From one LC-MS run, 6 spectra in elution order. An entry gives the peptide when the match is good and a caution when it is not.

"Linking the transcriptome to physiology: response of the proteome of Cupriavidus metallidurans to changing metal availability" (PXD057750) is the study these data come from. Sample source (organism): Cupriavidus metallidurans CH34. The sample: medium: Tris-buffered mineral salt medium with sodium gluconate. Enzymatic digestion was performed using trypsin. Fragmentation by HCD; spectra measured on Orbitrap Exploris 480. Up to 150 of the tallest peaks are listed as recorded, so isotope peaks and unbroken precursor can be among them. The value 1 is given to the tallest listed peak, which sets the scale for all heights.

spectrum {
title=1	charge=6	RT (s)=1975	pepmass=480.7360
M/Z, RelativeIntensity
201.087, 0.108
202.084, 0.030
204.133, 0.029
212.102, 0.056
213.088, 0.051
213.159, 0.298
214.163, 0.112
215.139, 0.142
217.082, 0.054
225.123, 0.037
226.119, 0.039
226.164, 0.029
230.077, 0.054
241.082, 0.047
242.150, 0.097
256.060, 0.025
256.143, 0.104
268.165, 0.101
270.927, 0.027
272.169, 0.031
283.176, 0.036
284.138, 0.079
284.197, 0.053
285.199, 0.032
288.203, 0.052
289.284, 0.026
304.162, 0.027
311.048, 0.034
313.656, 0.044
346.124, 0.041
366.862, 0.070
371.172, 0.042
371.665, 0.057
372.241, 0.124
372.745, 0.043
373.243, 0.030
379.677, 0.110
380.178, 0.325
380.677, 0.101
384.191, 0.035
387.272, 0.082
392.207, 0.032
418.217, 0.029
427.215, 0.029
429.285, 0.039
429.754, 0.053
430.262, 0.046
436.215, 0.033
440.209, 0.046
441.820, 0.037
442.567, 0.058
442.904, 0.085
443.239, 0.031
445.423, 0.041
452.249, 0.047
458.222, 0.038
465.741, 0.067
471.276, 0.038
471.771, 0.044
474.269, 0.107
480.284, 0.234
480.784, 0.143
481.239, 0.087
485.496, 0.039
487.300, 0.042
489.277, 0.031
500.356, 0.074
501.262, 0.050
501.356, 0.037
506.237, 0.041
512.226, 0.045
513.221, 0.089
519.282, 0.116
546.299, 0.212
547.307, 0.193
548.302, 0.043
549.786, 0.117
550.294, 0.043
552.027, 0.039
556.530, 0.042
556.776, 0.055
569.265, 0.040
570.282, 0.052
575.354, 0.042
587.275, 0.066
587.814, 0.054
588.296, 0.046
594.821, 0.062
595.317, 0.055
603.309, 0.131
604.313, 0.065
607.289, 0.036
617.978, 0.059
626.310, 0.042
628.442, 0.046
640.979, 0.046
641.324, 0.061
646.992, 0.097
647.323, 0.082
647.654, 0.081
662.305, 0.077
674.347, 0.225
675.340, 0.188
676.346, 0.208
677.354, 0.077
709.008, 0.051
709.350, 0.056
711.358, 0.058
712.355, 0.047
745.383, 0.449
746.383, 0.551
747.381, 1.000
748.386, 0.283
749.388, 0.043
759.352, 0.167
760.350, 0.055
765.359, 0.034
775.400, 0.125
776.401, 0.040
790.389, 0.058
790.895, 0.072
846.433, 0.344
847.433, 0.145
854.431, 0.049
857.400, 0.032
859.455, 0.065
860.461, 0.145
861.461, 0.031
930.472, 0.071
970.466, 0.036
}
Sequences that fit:
- IQSEEAPWSSGKEFEHGNSGHRPGKK, 90%
Calculated monoisotopic mass: 2878.3747 Da
Precursor error: -0.8 ppm
Protein's organism: Cupriavidus metallidurans
Annotated peaks:
* 519.282 = y(10) 2+
* 242.150 = b(2)
* 646.992 = y(18) 3+
* 647.323 = y(18) 3+ iso1
* 647.654 = y(18) 3+ iso2
* 790.895 = y(14) 2+ iso1
* 587.275 = b(5)
* 617.978 = y(17) 3+
* 790.389 = y(14) 2+
* 587.814 = y(11) 2+
* 709.008 = y(19) 3+
* 854.431 = y(15) 2+
* 440.209 = b(4)-H2O
* 569.265 = b(5)-H2O
* 429.285 = y(4)
* 458.222 = b(4)
* 225.123 = b(2)-NH3
* 392.207 = y(11) 3+
Probable second peptide in the scan: VLAEGGLGSR (2+), giving b(2) 213.159, b(3) 284.197, y(5) 489.277, y(6) 546.299, y(7) 675.340, y(8) 746.383

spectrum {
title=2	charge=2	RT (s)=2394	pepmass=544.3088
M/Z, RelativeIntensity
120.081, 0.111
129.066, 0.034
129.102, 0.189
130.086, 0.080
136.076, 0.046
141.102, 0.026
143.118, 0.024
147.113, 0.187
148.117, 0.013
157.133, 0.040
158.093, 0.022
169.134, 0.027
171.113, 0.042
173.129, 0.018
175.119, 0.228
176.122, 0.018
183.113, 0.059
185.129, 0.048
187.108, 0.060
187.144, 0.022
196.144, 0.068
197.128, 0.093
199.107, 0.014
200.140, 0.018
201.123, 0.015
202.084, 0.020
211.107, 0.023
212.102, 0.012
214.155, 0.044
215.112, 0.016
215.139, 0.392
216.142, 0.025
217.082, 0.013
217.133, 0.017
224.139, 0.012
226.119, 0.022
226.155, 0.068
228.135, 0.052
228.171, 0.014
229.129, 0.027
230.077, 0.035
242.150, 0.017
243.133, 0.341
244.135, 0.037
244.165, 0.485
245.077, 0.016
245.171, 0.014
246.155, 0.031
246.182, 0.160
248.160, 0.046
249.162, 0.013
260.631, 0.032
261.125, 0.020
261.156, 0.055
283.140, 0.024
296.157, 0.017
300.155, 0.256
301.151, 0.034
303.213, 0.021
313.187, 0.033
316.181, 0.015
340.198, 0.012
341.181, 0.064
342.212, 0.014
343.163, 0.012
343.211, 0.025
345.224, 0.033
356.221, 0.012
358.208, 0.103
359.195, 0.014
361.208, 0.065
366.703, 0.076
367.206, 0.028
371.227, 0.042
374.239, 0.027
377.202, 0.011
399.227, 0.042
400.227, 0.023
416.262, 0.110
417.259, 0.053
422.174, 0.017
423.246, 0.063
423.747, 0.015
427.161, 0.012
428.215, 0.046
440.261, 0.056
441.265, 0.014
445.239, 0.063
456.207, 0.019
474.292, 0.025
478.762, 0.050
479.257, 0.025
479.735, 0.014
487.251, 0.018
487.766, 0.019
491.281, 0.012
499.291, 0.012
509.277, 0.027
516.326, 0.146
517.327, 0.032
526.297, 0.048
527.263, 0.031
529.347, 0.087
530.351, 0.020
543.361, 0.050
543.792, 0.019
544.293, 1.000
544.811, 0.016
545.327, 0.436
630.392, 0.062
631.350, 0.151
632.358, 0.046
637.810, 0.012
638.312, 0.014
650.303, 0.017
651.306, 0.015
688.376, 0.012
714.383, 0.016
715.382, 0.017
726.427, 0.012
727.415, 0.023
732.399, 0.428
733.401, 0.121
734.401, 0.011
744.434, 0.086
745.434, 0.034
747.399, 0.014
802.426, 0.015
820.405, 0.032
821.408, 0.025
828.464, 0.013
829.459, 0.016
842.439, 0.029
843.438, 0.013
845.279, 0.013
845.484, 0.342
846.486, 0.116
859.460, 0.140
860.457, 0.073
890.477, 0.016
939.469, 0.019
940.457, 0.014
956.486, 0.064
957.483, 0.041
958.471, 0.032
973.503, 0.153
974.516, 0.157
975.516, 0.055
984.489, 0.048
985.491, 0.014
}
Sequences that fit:
- LSKQAAAGDVK, 55%
- anything else, 45%
Annotated peaks:
* 129.102 = y(1)-H2O
* 147.113 = y(1)
* 246.182 = y(2)
* 974.516 = y(10)
* 631.350 = y(7)
* 130.086 = y(1)-NH3
* 361.208 = y(3)
* 183.113 = b(2)-H2O
* 975.516 = y(10) iso1
* 478.762 = y(10)-H2O 2+
* 632.358 = y(7) iso1
* 842.439 = b(9)
* 479.257 = y(10)-NH3 2+
* 727.415 = b(8)
* 487.766 = y(10) 2+
* 173.129 = a(2)
* 201.123 = b(2)
* 228.171 = y(2)-H2O
* 148.117 = y(1) iso1
* 843.438 = b(9) iso1
Probable second peptide in the scan: INDNTLAVAR (2+), giving y(1) 175.119, b(2) 228.135, y(2) 246.155, b(3) 343.163, y(3) 345.224, y(4) 416.262, y(5) 529.347, y(6) 630.392, y(7) 744.434, y(8) 859.460, y(9) 973.503

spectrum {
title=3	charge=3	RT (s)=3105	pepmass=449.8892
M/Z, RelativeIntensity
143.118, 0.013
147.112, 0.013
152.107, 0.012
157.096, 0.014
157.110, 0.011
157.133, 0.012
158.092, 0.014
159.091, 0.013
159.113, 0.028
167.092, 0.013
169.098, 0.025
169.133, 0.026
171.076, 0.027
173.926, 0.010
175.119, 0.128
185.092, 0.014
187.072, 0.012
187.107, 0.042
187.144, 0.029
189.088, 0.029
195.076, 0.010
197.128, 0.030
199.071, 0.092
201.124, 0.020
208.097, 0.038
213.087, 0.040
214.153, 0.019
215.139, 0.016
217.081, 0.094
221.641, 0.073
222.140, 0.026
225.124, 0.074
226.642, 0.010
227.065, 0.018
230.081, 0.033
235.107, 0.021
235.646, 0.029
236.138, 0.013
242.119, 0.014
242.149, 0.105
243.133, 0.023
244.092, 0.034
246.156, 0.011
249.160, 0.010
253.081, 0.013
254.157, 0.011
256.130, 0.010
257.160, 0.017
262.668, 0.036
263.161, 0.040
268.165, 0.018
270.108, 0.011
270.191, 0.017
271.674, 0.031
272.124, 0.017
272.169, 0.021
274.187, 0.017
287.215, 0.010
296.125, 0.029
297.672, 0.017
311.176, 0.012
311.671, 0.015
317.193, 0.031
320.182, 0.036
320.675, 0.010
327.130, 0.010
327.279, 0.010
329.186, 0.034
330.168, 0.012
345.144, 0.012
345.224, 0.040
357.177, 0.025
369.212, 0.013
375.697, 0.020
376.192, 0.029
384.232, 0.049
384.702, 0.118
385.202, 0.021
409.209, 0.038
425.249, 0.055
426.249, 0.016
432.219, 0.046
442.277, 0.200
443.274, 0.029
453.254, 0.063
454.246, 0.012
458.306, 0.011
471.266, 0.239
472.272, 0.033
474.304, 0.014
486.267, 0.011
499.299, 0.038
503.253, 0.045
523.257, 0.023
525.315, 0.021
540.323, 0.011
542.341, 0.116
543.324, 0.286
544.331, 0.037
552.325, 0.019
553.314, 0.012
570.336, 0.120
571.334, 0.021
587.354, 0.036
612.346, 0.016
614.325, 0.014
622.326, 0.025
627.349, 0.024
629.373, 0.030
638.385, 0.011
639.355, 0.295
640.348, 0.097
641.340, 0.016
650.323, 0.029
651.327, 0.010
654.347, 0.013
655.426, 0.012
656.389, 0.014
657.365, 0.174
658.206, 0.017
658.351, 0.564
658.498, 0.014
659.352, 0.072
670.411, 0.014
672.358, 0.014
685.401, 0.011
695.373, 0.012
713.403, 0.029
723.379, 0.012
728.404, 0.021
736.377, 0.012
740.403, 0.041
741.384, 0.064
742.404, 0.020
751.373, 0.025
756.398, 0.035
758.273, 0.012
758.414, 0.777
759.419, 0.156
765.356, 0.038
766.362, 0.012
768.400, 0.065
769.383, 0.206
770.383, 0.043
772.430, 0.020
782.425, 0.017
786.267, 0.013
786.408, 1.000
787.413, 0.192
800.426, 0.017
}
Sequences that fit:
- FLGEQDDPTAVR, 30%
- FLGEQDDTPAVR, 30%
- FLGEDQDPTAVR, 10%
- anything else, 30%
Annotated peaks for the first candidate:
* 658.351 = y(6)
* 543.324 = y(5)
* 175.119 = y(1)
* 659.352 = y(6) iso1
* 263.161 = y(5)-H2O 2+
* 345.224 = y(3)
* 544.331 = y(5) iso1
* 272.169 = y(5) 2+
* 525.315 = y(5)-H2O
* 274.187 = y(2)
* 257.160 = y(2)-NH3
* 158.092 = y(1)-NH3
* 320.675 = y(6)-H2O 2+

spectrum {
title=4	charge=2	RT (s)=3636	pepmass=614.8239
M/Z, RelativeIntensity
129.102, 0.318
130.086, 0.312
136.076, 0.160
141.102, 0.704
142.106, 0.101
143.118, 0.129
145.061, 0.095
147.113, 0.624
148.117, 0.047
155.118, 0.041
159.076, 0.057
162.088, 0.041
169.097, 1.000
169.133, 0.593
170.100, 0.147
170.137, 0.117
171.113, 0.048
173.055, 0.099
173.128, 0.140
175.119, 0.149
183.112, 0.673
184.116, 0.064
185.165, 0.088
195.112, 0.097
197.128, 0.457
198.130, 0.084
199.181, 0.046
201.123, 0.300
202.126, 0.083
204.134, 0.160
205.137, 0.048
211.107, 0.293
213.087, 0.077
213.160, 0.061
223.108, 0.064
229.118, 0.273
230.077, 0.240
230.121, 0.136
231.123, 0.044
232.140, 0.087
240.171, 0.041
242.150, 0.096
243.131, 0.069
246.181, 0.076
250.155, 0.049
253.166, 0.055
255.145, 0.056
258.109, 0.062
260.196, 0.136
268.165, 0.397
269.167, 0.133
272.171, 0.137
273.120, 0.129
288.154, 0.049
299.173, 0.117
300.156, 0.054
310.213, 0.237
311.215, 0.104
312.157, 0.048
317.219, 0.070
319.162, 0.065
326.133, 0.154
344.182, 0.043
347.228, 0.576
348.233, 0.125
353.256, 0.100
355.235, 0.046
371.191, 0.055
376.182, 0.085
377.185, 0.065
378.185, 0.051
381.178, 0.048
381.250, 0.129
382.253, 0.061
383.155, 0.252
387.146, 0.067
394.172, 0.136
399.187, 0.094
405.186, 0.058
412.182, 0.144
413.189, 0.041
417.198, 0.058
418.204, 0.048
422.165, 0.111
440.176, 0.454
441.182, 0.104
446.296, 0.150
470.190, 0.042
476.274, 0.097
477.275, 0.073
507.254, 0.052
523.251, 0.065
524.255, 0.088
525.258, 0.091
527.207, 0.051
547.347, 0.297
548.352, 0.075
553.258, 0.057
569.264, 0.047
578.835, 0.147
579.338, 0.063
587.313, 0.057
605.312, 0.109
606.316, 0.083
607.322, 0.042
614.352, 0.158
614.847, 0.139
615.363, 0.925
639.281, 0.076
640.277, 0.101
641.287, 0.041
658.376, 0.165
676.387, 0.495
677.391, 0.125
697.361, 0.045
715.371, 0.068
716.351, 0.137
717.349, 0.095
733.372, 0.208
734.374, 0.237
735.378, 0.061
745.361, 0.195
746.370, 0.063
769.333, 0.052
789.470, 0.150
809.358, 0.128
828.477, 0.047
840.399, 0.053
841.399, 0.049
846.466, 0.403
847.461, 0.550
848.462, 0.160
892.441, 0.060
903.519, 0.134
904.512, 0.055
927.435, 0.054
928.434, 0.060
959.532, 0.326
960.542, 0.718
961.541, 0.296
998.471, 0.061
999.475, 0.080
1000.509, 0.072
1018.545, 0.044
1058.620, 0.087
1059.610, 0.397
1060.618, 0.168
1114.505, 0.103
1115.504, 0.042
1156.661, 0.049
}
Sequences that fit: unassigned
Seems to contain ions of: APVLLQEETVK (2+), giving y(1) 147.113, b(2) 169.097, y(2) 246.181, b(3) 268.165, y(3) 347.228, b(4) 381.250, y(4) 476.274, y(5) 605.312, y(6) 733.372

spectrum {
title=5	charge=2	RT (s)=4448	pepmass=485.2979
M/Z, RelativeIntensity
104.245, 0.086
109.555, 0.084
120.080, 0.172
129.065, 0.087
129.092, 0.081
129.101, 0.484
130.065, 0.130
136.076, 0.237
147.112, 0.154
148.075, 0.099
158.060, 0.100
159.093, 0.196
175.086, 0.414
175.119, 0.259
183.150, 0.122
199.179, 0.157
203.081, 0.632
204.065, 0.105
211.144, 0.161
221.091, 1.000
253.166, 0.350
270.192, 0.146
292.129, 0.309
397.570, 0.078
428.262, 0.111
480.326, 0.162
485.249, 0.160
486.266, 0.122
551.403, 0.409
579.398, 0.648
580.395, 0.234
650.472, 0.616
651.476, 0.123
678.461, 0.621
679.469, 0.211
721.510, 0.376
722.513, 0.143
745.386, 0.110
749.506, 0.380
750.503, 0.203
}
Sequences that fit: not identified

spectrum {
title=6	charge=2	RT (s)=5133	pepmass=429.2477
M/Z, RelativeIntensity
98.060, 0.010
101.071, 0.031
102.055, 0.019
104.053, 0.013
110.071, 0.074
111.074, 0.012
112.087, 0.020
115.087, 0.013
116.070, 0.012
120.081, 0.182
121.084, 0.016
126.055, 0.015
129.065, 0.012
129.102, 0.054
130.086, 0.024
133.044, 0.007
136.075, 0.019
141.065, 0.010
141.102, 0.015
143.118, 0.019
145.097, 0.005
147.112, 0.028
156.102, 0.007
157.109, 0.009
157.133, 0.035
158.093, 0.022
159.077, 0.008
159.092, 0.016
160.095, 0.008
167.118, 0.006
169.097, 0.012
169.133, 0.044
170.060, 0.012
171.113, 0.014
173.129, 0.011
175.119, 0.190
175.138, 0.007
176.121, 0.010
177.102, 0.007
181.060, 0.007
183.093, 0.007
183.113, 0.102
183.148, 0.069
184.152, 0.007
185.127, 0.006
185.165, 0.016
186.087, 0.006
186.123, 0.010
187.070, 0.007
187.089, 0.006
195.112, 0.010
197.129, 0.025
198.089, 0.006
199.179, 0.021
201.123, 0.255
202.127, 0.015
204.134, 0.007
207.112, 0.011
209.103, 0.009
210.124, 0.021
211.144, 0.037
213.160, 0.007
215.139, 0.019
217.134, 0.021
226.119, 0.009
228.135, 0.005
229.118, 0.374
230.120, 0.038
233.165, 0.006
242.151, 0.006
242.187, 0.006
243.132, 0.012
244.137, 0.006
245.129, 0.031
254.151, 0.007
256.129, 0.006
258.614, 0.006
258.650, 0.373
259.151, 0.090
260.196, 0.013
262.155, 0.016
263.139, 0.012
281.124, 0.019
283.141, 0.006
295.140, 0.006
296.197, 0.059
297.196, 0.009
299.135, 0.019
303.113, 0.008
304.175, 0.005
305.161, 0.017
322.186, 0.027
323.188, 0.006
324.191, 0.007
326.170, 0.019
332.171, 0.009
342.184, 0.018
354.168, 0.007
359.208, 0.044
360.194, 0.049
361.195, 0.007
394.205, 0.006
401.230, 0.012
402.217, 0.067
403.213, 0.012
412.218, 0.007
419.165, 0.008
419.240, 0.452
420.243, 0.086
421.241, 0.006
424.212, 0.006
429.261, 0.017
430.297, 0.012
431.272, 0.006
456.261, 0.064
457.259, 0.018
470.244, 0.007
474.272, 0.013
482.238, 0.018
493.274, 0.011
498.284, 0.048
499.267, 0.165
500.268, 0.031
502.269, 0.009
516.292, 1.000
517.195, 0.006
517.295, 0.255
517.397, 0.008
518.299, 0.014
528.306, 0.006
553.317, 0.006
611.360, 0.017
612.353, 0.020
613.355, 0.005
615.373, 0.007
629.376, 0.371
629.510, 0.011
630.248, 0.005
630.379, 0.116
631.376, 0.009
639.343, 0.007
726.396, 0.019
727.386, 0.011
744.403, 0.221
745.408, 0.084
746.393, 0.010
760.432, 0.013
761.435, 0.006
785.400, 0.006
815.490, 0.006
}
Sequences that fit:
- LDLPPFR, 95%
Calculated monoisotopic mass: 856.4807 Da
Precursor error: +0.2 ppm
Protein's organism: Cupriavidus metallidurans
Annotated peaks:
* 516.292 = y(4)
* 419.240 = y(3)
* 229.118 = b(2)
* 258.650 = y(4) 2+
* 629.376 = y(5)
* 201.123 = a(2)
* 517.295 = y(4) iso1
* 744.403 = y(6)
* 175.119 = y(1)
* 120.081 = imm(F)
* 499.267 = y(4)-NH3
* 630.379 = y(5) iso1
* 259.151 = y(4) 2+ iso1
* 420.243 = y(3) iso1
* 745.408 = y(6) iso1
* 183.148 = int(LP-CO)
* 402.217 = y(3)-NH3
* 498.284 = y(4)-H2O
* 230.120 = b(2) iso1
* 211.144 = int(LP)
* 245.129 = int(PF)
* 500.268 = y(4)-NH3 iso1
* 322.186 = y(2)
* 158.093 = y(1)-NH3
* 217.134 = int(PF-CO)
* 112.087 = imm(R-NH3)
* 612.353 = y(5)-NH3
* 326.170 = int(DLP)
* 726.396 = y(6)-H2O
* 305.161 = y(2)-NH3
* 121.084 = imm(F) iso1
* 202.127 = a(2) iso1
* 518.299 = y(4) iso2
* 401.230 = y(3)-H2O
* 195.112 = int(PP)
* 176.121 = y(1) iso1
* 157.109 = y(1)-H2O
* 184.152 = int(LP-CO) iso1
* 324.191 = b(3)-H2O
* 323.188 = y(2) iso1
* 167.118 = int(PP-CO)
* 421.241 = b(4)-H2O
* 613.355 = y(5)-NH3 iso1
* 304.175 = y(2)-H2O